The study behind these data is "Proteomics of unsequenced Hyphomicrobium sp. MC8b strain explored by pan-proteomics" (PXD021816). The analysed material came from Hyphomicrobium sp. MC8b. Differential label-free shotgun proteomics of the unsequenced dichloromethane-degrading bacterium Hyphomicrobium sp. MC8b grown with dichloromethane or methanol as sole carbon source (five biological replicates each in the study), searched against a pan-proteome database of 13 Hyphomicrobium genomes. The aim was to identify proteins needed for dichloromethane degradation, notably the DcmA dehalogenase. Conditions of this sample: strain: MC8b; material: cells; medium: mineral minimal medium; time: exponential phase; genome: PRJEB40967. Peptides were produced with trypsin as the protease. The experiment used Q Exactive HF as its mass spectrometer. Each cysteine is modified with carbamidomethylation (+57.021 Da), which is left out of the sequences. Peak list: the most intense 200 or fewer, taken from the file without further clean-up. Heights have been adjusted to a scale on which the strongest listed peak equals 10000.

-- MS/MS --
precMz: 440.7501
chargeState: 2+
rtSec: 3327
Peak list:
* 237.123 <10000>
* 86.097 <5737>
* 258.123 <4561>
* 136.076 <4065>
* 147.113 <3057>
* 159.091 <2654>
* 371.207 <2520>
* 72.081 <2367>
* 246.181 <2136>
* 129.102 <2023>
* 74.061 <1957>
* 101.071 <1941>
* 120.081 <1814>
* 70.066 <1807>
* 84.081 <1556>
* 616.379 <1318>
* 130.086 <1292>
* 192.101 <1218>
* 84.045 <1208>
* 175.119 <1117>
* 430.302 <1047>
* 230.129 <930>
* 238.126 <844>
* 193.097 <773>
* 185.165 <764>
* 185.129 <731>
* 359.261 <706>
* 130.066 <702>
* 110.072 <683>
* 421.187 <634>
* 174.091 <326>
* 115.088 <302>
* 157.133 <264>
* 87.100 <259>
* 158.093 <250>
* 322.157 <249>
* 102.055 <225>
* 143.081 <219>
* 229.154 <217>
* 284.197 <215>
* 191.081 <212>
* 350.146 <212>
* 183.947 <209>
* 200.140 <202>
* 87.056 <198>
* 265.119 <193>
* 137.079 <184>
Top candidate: TYWALVK
Assignment confidence: 99%
PTMs: none | Elemental formula: C44H65N9O10 | Error: +0.2 ppm | Share of listed intensity explained: 78%
What each peak is: 72.081: Imm-V; 74.061: a1; 84.081: Imm-K-NH3; 86.097: Imm-L/I; 87.100: Imm-L/I iso1; 129.102: y1-H2O; 130.086: y1-NH3; 136.076: Imm-Y; 137.079: Imm-Y iso1; 147.113: y1; 157.133: int. AL-CO; 159.091: Imm-W; 185.129: int. AL; 229.154: y2-NH3; 230.129: int. WA-CO; 237.123: a2; 238.126: a2 iso1; 246.181: y2; 258.123: int. WA; 265.119: b2; 284.197: int. ALV; 359.261: y3; 371.207: int. WAL; 421.187: int. YWA; 430.302: y4; 616.379: y5